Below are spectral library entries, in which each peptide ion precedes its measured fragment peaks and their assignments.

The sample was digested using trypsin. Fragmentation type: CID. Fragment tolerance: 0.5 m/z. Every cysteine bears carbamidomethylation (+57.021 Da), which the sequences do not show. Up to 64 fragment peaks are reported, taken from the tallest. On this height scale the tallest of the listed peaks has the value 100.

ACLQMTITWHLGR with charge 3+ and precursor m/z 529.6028
[
215.02;4
232.02;11 b2 or y2
345.07;5
385.43;4
413.58;3
441.84;3 y7^2
459.46;5
462.95;10
464.38;2
473.00;3
485.09;3
492.26;4 y8^2
493.00;2
495.17;14
496.28;3
499.90;4
500.64;3
503.84;26
504.80;7
506.05;11 y12^3
508.65;100
509.38;25
510.15;12
511.33;6
511.97;19
512.95;16
513.87;7
514.65;6
515.85;3
517.58;3
518.59;5
519.32;4
520.80;20
521.82;4
522.46;4
523.81;4
556.36;14
558.08;15 y9^2
591.30;3
593.08;3
594.34;3
599.44;4
604.10;3
605.07;2
611.76;4
612.96;10 b10-H2O^2 or y10-H2O^2
620.19;9
621.95;25 b10^2 or y10^2
622.86;7
628.87;5
635.24;5
635.99;4
638.97;3
669.95;2
678.48;68 y11^2 or b11^2
679.39;25
680.29;3
681.52;3
682.50;3
688.92;29
693.77;5
722.34;10
758.54;3 y12^2
877.26;3
]
Confidence: confident, 99%